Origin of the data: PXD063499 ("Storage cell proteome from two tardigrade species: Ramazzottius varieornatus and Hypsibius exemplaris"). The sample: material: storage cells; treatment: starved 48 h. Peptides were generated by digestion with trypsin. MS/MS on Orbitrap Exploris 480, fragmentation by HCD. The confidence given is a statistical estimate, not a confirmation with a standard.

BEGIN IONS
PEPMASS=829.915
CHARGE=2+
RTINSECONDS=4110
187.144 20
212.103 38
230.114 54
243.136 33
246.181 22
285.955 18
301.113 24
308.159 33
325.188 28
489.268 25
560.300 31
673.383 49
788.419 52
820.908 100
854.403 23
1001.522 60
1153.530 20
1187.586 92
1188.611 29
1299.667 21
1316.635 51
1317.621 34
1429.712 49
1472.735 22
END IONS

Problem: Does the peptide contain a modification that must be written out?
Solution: No modification to report.

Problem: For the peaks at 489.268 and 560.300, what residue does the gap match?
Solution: Between the peaks lies a gap of 71.032, matching alanine (A), for which the residue mass is 71.037.

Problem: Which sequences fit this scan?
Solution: QTLEGENVDLANEVK
Certainty: 99%

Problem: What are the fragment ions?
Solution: 212.103 = b(2)-H2O+ | 230.114 = b(2)+ | 243.136 = int(LE) | 246.181 = y(2)+ | 301.113 = int(GEN) | 325.188 = b(3)-H2O+ | 489.268 = y(4)+ | 560.300 = y(5)+ | 673.383 = y(6)+ | 788.419 = y(7)+ | 820.908 = precursor-H2O++ | 854.403 = b(8)-NH3+ | 1001.522 = y(9)+ | 1153.530 = b(11)-NH3+ | 1187.586 = y(11)+ | 1316.635 = y(12)+ | 1429.712 = y(13)+

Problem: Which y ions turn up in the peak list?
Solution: y2, y4, y5, y6, y7, y9, y11, y12 and y13.

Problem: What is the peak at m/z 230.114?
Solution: The ion b(2)+ gives the peak at m/z 230.114; it corresponds to the first 2 residues (QT), charge 1+.